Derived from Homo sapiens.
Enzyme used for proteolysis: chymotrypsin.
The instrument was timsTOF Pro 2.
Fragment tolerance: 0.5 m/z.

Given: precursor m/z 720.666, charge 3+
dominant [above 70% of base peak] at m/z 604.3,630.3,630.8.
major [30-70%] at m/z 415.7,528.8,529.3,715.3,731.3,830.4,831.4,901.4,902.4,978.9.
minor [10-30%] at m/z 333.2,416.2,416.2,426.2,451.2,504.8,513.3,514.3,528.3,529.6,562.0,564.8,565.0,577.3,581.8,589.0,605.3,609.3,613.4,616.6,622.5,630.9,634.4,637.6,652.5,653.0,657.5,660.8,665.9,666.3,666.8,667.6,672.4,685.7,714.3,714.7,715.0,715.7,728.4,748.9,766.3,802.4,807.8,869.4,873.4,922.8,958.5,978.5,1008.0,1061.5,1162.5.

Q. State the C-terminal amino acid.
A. W = tryptophan.

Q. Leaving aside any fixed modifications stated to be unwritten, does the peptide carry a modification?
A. Yes. On the peptide: carbamidomethylation on C5 and carbamidomethylation on C13.

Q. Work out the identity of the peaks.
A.
ion	m/z
y2	333.2
y4	529.3
y8	1061.5
y9	1162.5
y9++	581.8
y10++	630.3
y11++	665.9
b5	604.3
b7	830.4
b7++	415.7
b8	901.4
b8++	451.2
b12++	672.4
b17++	978.9
b4-H2O	426.2
a7	802.4
a8	873.4
y5 or y11-NH3++	657.5
precursor-H2O+++	714.7
b5 M+1	605.3
b7 M+1	831.4
b8 M+1	902.4

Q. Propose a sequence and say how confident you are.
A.
1) REGTC[Carbamidomethyl]PEAPTDEC[Carbamidomethyl]KPVKW (99%)

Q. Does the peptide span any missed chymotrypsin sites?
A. None were missed.

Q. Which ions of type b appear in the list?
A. b5, b7, b8, b12 and b17.

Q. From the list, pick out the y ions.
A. y2, y4, y8, y9, y10 and y11.

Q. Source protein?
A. Serotransferrin (TF, P02787), residues 346 to 363.